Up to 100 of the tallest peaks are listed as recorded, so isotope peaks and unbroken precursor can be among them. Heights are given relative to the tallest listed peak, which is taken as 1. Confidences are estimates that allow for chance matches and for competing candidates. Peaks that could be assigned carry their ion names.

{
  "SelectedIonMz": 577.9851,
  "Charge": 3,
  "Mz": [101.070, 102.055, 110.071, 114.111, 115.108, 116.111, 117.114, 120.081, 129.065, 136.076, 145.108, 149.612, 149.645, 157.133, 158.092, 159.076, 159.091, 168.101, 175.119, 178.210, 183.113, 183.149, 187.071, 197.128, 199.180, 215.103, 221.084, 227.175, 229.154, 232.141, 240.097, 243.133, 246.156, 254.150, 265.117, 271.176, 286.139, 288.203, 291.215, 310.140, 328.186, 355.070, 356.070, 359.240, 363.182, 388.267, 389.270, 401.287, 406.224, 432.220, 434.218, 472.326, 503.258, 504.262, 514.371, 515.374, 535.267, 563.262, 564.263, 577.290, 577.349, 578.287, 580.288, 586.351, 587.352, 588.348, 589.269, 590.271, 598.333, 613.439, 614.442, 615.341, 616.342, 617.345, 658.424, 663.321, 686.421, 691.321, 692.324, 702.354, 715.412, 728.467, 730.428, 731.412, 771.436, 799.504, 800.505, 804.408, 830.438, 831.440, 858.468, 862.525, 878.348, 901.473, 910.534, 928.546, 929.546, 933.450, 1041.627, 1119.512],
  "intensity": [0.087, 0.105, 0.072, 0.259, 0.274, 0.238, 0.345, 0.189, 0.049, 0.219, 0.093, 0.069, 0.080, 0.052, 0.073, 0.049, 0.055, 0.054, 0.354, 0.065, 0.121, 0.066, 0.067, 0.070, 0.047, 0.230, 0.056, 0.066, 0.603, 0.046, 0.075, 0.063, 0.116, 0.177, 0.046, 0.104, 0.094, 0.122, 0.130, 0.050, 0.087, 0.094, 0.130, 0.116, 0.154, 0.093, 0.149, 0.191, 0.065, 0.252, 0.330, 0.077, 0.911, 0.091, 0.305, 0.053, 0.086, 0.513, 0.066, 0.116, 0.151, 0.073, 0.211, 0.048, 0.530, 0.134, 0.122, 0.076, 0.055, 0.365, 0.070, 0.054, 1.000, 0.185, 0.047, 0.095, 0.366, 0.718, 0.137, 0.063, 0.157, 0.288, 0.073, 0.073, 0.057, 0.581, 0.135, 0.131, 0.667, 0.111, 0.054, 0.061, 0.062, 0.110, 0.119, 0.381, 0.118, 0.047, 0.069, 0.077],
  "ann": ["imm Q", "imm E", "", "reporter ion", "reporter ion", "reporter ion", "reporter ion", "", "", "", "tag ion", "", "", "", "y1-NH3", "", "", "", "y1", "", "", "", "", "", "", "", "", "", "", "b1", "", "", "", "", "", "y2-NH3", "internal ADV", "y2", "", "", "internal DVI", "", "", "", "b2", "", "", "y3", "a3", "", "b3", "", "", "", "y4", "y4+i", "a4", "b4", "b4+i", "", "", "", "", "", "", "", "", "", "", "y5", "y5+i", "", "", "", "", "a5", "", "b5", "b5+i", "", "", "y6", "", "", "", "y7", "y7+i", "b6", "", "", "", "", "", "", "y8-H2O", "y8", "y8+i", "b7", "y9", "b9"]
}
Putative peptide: [iTRAQ4plex]-SMAEQIEADVILLR, secure
Calculated monoisotopic mass: 1730.9359 Da
Mass error: -1.4 ppm
Share of listed intensity explained: 44%
Backbone bonds with an ion: 13 of 13
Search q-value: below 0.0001
Source protein: GTP-binding protein 1 (Gtpbp1, O08582)
Protein positions: 122-135
Taxon: Mus musculus
Residues the ladder does not order: none

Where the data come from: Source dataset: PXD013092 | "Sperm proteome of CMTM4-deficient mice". This one is from Mus musculus. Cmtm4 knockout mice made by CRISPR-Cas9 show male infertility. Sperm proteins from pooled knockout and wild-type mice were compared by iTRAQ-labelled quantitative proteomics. The protein sample was treated with trypsin for digestion. The mass spectrometer was Q Exactive.